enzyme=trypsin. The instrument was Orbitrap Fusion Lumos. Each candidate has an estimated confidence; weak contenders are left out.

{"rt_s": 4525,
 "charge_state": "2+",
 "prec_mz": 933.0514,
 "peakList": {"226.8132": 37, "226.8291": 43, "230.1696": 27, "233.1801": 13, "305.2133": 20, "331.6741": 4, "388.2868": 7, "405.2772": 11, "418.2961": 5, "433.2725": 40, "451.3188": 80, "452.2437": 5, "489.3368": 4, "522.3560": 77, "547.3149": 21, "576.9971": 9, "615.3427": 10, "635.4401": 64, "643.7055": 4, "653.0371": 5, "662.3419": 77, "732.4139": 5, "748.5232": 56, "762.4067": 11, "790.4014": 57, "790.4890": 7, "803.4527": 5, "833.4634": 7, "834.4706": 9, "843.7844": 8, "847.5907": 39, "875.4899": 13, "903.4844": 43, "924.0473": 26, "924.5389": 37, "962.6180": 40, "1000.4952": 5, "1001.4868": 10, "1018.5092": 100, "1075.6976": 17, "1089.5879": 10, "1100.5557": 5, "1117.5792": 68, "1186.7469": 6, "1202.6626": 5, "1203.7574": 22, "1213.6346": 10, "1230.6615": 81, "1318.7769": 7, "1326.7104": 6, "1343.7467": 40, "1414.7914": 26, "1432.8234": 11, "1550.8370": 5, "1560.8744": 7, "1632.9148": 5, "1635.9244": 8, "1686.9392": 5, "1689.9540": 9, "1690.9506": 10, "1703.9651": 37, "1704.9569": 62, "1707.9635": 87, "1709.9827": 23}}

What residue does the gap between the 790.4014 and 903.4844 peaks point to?
Observed 113.0830, residue mass 113.0841, matched to leucine or isoleucine (L/I).

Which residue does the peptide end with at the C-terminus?
Residue: lysine (K).

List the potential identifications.
1. [TMTpro]-QNDQIDVLLAK[TMTpro] 99%

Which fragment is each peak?
m/z 451.32: y1 +K[TMTpro]
m/z 522.36: y2 +A
m/z 635.44: y3 +L
m/z 748.52: y4 +L
m/z 847.59: y5 +V
m/z 962.62: y6 +D
m/z 1075.70: y7 +I
m/z 1203.76: y8 +Q
m/z 1318.78: y9 +D
m/z 1432.82: y10 +N
m/z 433.27: b1 +[TMTpro]-Q
m/z 547.31: b2 +N
m/z 662.34: b3 +D
m/z 790.40: b4 +Q
m/z 903.48: b5 +I
m/z 1018.51: b6 +D
m/z 1117.58: b7 +V
m/z 1230.66: b8 +L
m/z 1343.75: b9 +L
m/z 1414.79: b10 +A
m/z 1000.50: b6-H2O
m/z 1001.49: b6-NH3
m/z 1100.56: b7-NH3
m/z 1213.63: b8-NH3
m/z 1326.71: b9-NH3
m/z 405.28: a1
m/z 762.41: a4
m/z 875.49: a5
m/z 1089.59: a7
m/z 1202.66: a8
m/z 924.05: precursor-H2O++
m/z 924.54: precursor-NH3++
m/z 305.21: tag ion